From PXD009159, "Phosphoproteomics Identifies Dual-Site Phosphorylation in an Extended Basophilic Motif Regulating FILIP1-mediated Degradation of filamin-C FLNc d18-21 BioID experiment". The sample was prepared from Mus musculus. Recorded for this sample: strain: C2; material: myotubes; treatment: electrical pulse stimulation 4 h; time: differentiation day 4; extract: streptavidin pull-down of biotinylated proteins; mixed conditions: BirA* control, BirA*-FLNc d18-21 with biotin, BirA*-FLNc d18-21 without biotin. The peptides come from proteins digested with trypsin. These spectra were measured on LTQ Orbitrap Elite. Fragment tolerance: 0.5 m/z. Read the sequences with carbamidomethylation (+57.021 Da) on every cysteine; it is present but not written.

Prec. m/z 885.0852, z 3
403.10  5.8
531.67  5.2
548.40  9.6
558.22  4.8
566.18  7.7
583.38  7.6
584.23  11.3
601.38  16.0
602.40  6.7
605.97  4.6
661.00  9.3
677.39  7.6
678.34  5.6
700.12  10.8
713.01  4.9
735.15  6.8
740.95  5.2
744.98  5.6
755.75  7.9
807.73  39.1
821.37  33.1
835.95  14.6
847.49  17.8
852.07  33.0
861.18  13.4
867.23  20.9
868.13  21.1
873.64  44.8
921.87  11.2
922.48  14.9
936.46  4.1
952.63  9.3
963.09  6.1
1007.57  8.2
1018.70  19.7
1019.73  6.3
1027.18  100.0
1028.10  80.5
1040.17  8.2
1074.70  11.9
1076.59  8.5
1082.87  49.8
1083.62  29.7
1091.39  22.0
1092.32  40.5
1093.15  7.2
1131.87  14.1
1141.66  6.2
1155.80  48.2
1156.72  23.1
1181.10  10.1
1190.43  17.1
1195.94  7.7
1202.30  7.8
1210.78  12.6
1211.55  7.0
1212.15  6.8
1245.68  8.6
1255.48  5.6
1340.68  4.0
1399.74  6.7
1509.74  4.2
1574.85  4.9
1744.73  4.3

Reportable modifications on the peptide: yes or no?
No modifications to list.

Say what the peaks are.
548.40 (y5); 677.39 (y6 +E); 952.63 (y8 +FK); 605.97 (y10++ +EE); 700.12 (y12++ +GM); 821.37 (y14++ +NQ); 921.87 (y16++ +SD); 1027.18 (y18++ +PI); 1091.39 (y19++ +E); 1155.80 (y20++ +K); 847.49 (y22+++ +TQ); 601.38 (b5); 1255.48 (b11); 1190.43 (b21++); 1509.74 (y13-NH3); 583.38 (b5-H2O); 584.23 (b5-NH3); 1181.10 (b21-H2O++); 1131.87 (b20-H2O++ or b20-NH3++); 1210.78 (y10 or y21-H2O++); 602.40 (b5 isotope)

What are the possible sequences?
NTQKEPISDNQGMEEFKESSVQK
Estimated confidence: 99%
Lower-ranked matches: none close